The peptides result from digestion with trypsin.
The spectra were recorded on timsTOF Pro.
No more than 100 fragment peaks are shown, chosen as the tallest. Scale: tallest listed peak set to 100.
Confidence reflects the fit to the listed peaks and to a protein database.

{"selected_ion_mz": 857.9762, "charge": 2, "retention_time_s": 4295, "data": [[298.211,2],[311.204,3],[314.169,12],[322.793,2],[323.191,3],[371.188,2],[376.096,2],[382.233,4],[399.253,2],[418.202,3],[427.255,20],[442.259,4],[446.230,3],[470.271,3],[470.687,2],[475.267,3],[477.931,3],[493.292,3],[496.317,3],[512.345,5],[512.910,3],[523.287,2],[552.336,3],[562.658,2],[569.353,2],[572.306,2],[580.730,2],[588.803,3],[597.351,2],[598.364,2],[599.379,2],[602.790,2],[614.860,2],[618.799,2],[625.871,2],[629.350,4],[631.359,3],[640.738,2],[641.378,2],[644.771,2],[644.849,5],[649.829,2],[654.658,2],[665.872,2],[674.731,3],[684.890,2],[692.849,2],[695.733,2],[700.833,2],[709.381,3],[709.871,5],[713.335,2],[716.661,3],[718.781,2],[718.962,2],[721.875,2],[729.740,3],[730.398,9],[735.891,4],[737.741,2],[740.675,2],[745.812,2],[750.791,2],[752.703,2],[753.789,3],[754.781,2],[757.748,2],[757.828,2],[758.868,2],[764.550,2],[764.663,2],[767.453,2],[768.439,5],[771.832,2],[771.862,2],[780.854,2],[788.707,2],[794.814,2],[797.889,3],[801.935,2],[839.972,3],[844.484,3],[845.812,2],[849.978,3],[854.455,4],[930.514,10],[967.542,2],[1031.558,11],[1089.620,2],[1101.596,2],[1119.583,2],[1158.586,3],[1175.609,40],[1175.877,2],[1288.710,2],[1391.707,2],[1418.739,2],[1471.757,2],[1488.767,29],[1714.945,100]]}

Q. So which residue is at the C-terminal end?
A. Arginine (R).

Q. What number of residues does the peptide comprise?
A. Length: 16 residues.

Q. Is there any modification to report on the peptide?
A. No modifications to list.

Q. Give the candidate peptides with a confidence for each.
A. LIAELGSTSITHLGFR (prob. 99%)

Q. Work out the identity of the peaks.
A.
ion	m/z
y5	629.350
y6	730.398
y8	930.514
y9	1031.558
y11	1175.609
y12	1288.710
y12 2+	644.849
y13 2+	709.381
y14	1488.767
b3	298.211
b4	427.255
b6	597.351
y4-NH3	475.267
y11-NH3	1158.586
y14-NH3	1471.757
y14-H2O 2+	735.891
b9-H2O	854.455
b10-H2O	967.542
prec	1714.945
internal IAE	314.169